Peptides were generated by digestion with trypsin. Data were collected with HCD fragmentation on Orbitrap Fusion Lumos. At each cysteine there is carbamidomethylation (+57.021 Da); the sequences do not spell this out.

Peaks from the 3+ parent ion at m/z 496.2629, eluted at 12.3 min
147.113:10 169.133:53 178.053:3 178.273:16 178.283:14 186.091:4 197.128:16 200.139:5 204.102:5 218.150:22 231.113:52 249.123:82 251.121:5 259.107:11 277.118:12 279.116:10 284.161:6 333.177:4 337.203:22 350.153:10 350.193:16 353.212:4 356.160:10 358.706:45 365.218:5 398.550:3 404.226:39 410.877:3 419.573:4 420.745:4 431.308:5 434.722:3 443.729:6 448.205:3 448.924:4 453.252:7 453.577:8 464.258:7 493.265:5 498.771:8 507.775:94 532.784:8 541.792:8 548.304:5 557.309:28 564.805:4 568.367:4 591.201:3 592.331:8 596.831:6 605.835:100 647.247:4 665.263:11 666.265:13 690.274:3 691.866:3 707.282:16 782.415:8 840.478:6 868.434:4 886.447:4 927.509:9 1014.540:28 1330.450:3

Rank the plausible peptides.
EFPVSSGSQHRKK, probability 99%

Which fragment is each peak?
- y11^2+, 605.835
- y9^2+, 507.775
- a2, 249.123
- int PV-28, 169.133
- y11^3+, 404.226
- y10^2+, 557.309
- y9, 1014.540
- int PV, 197.128
- b2, 277.118
- b2-18, 259.107
- b3-18, 356.160
- y1, 147.113
- y8, 927.509
- y9-18^2+, 498.771
- y12^3+, 453.252
- y8^2+, 464.258
- int PVS, 284.161
- y7, 840.478
- y11-18^2+, 596.831
- y10-18^2+, 548.304
- y3, 431.308
- y4, 568.367
- y7^2+, 420.745